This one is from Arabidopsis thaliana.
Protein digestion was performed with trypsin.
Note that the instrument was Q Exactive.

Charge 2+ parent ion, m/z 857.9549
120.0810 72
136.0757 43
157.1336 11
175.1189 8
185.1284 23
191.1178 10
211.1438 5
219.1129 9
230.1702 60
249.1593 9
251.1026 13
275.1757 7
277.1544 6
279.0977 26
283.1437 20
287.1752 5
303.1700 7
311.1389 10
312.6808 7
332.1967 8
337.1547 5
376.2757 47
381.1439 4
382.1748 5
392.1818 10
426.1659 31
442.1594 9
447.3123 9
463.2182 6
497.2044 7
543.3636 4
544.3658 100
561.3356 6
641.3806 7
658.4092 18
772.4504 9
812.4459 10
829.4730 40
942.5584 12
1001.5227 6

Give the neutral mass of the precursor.
Using (m/z − 1.00728) × 2, the mass is 1713.895 Da.

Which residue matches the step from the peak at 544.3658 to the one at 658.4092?
The match is asparagine (N): gap 114.0434, residue mass 114.0429.

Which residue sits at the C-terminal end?
Lysine (K).

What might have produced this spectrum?
LAFYDYIGNNPAK(tmt) (secure)

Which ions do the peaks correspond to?
544.3658 y3, 120.0810 imm. F, 230.1702 cleaved tag, 376.2757 y1, 136.0757 imm. Y, 829.4730 y6, 426.1659 int. FYD, 279.0977 int. YD, 185.1284 b2, 283.1437 int. FY-28, 658.4092 y4, 251.1026 int. YD-28, 942.5584 y7, 157.1336 a2, 311.1389 int. FY, 812.4459 y6-17, 191.1178 int. AF-28, 392.1818 int. DYI, 772.4504 y5, 447.3123 y2, 249.1593 int. YI-28, 442.1594 int. YDY, 219.1129 int. AF, 332.1967 b3, 497.2044 int. AFYD, 641.3806 y4-17, 277.1544 int. YI, 382.1748 int. AFY

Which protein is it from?
Photosystem II CP47 reaction center protein (psbB, P56777), residues 309 to 321.